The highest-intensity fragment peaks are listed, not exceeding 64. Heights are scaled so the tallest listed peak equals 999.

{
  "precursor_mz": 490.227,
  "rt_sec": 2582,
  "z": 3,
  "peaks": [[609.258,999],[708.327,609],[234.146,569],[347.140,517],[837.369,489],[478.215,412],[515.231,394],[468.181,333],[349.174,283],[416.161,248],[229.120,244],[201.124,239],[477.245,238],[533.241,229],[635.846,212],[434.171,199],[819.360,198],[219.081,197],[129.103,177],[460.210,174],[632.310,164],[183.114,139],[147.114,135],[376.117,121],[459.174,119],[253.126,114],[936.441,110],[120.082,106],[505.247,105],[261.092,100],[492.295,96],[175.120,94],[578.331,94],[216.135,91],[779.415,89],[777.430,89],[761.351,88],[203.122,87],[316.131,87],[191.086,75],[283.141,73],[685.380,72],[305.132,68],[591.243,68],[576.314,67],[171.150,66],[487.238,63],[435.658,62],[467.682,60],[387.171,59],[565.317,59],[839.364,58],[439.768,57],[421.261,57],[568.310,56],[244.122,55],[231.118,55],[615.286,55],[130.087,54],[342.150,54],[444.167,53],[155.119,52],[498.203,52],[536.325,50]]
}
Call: M(+15.99)AQSVVEVMEDSK - 99%
Modified residues: oxidation on M1
Elemental formula: C59H101N15O24S2
Calculated monoisotopic mass: 1467.6585 Da
Bond coverage: 11 of 12
Species: Homo sapiens
Residues whose order the peaks leave open: M1-A2
Ions assigned: y5+ = 609.26; y6+ = 708.33; y2+ = 234.15; b3+ = 347.14; y7+ = 837.37; y4+ = 478.22; b5-H2O+ = 515.23; y3+ = 349.17; b4-H2O+ = 416.16; int VE = 229.12; int VE-CO = 201.12; b5+ = 533.24; b4+ = 434.17; y7-H2O+ = 819.36; b2+ = 219.08; y1-H2O+ = 129.10; y4-H2O+ = 460.21; b6+ = 632.31; y1+ = 147.11; int MED = 376.12; y8+ = 936.44; a5+ = 505.25; int ME = 261.09; y2-H2O+ = 216.14; b7+ = 761.35; int VM-CO = 203.12; a2+ = 191.09; b3-CH4SO+ = 283.14; y5++ = 305.13; y5-H2O+ = 591.24; b6-CH4SO+ = 568.31; int VM = 231.12; b6-NH3+ = 615.29; y1-NH3+ = 130.09

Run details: Derived from Homo sapiens. Proteins were digested with trypsin. Fragmentation = HCD.